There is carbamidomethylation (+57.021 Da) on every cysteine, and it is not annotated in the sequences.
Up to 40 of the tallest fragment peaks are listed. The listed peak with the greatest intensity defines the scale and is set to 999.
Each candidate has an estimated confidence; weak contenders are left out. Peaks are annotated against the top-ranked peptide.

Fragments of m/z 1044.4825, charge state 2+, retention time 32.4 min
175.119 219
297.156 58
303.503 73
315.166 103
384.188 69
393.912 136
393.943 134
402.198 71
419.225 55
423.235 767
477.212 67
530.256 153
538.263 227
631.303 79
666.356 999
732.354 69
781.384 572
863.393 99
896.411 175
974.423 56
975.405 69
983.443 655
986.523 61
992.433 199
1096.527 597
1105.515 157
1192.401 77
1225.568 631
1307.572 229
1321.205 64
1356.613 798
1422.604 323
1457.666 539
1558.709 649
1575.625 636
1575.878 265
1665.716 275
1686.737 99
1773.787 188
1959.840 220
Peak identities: 175.119 (y1); 423.235 (y3); 538.263 (y4); 666.356 (y5); 781.384 (y6); 896.411 (y7); 983.443 (y8); 1096.527 (y9); 1225.568 (y10); 1356.613 (y11); 1457.666 (y12); 1558.709 (y13); 1773.787 (y15); 1959.840 (y17); 315.166 (b3); 402.198 (b4); 530.256 (b5); 631.303 (b6); 732.354 (b7); 863.393 (b8); 992.433 (b9); 1105.515 (b10); 1307.572 (b12); 1422.604 (b13); 1665.716 (b15); 297.156 (b3-H2O); 384.188 (b4-H2O); 974.423 (b9-H2O); 975.405 (b9-NH3)
Candidates:
#1 KGESQTTMELSDDKDFTR	0.99
Modified residues: none
Theoretical neutral mass: 2086.9477 Da
Precursor error: +1.3 ppm
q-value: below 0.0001
Observed mass: 2086.950 Da

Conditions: Species: Schistosoma mansoni. Peptides were generated by digestion with trypsin.